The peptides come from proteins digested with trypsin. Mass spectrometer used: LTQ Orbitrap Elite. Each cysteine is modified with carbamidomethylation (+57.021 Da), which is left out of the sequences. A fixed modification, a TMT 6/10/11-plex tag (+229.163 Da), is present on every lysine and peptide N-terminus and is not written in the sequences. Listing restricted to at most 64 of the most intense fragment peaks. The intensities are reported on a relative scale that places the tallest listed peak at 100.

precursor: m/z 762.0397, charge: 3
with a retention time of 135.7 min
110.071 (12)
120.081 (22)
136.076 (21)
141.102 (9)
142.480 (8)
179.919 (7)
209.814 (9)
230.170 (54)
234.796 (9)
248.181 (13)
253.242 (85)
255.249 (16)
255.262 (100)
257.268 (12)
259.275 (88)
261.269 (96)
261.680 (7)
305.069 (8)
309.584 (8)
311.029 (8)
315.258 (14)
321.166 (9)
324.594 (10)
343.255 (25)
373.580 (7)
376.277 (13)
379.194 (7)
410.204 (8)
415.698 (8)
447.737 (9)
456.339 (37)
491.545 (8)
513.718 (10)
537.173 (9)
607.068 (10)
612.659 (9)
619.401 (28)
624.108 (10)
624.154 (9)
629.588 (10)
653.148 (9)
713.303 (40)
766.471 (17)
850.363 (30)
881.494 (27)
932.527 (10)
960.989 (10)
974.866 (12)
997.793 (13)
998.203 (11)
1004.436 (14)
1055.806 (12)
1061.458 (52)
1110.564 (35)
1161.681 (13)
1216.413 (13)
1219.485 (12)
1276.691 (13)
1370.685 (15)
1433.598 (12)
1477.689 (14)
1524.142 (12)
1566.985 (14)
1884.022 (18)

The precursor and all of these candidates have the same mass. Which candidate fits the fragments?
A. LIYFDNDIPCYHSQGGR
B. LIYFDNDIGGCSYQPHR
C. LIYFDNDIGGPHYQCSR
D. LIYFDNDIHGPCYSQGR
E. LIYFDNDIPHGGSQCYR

C
b and y ions matched: 7 for A, 8 for B, 10 for C, 7 for D and 8 for E.

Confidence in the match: near certain
Peak identities: 110.071: imm H, 120.081: imm F, 136.076: imm Y, 230.170: cleaved tag, 315.258: a1, 343.255: b1, 456.339: b2, 619.401: b3, 713.303: y5, 766.471: b4, 850.363: y6, 881.494: b5, 1004.436: y8, 1061.458: y9, 1110.564: b7